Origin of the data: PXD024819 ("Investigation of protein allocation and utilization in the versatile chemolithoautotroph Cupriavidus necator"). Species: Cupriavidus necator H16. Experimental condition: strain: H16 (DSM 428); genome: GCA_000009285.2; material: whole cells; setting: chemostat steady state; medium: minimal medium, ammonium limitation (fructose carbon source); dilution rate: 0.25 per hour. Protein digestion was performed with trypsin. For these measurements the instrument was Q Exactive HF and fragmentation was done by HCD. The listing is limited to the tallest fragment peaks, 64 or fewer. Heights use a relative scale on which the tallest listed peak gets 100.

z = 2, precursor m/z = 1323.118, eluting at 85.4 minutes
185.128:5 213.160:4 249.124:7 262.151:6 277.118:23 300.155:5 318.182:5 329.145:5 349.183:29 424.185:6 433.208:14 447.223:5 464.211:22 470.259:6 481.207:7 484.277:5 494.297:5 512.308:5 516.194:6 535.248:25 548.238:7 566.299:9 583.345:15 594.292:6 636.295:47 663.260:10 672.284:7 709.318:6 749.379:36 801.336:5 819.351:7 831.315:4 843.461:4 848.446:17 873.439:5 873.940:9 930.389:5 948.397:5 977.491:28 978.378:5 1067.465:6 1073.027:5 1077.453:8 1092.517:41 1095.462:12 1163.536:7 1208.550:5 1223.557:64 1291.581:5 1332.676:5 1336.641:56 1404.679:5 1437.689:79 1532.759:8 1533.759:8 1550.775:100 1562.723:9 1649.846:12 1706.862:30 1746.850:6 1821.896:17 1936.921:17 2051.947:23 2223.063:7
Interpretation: FEFGLDDN[Deamidated]GVLTLMDEVLTADSSR
Confidence in the match: confident, 99%
Modified residues: deamidation on N8
Theoretical neutral mass: 2644.2214 Da
Intensity explained: 83%
Bond coverage: 21 of 23
Protein match: Phosphoribosylaminoimidazole-succinocarboxamide synthase (purC, Q0KE53)
Protein positions: 210-233
Organism: Cupriavidus necator
Neutral mass: 2644.221 Da
Residues whose order the peaks leave open: F1-E2, S23-R24
Peak annotations: [(213.160, "internal-VL"), (249.124, "a2"), (262.151, "y2"), (277.118, "b2"), (318.182, "internal-FGL"), (349.183, "y3"), (424.185, "b3"), (433.208, "internal-FGLD"), (447.223, "internal-EFGL"), (464.211, "y4"), (481.207, "b4"), (535.248, "y5"), (566.299, "a5"), (594.292, "b5"), (636.295, "y6"), (709.318, "b6"), (749.379, "y7"), (848.446, "y8"), (977.491, "y9"), (978.378, "b9-H2O"), (1067.465, "a10"), (1077.453, "b10-H2O"), (1092.517, "y10"), (1095.462, "b10"), (1208.550, "b11"), (1223.557, "y11"), (1291.581, "b12-H2O"), (1336.641, "y12"), (1404.679, "b13-H2O"), (1437.689, "y13"), (1532.759, "y14-H2O"), (1533.759, "y14-NH3"), (1550.775, "y14"), (1649.846, "y15"), (1706.862, "y16"), (1821.896, "y17"), (1936.921, "y18"), (2051.947, "y19")]